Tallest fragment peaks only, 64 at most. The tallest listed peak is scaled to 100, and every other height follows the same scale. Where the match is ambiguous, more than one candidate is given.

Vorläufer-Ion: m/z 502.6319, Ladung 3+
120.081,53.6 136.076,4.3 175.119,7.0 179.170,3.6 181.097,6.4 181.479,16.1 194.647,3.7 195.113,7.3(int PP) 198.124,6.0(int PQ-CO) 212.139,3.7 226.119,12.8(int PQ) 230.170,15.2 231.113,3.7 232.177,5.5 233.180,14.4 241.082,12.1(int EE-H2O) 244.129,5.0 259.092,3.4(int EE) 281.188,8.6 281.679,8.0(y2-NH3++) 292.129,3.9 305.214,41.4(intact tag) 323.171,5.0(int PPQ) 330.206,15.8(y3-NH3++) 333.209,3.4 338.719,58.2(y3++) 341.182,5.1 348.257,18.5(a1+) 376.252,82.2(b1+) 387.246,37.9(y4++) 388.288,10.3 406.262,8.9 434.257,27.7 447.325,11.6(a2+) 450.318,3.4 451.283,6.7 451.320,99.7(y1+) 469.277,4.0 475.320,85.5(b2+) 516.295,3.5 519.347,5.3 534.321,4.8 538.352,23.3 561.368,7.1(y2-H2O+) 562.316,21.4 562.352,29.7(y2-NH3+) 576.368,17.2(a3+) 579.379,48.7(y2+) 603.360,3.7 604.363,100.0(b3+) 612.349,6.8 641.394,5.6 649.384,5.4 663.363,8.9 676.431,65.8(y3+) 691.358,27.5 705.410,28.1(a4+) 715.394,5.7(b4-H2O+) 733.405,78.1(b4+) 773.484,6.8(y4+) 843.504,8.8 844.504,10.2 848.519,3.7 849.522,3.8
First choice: [TMTpro]-AVEEPPQK[TMTpro], 0.99
PTMs: a TMTpro tag on the N-terminus and a TMTpro tag on K8 | Monoisotopic mass: 1504.8746 Da | Precursor error: -0.5 ppm | Bond coverage: 7 of 7 | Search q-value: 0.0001

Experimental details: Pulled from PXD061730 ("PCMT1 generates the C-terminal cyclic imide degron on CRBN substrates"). Organisms in this study: Homo sapiens and Mus musculus. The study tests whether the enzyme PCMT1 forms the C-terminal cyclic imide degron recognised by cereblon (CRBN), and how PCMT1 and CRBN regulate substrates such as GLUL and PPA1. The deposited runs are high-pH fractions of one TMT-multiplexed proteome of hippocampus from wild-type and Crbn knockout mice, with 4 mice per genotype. Sample details: run type: fraction series; material: hippocampus; tmt channels: wild type and Crbn knockout mice (4 each); fraction: 14. Proteins were proteolysed with trypsin. These are HCD spectra acquired on Orbitrap Eclipse.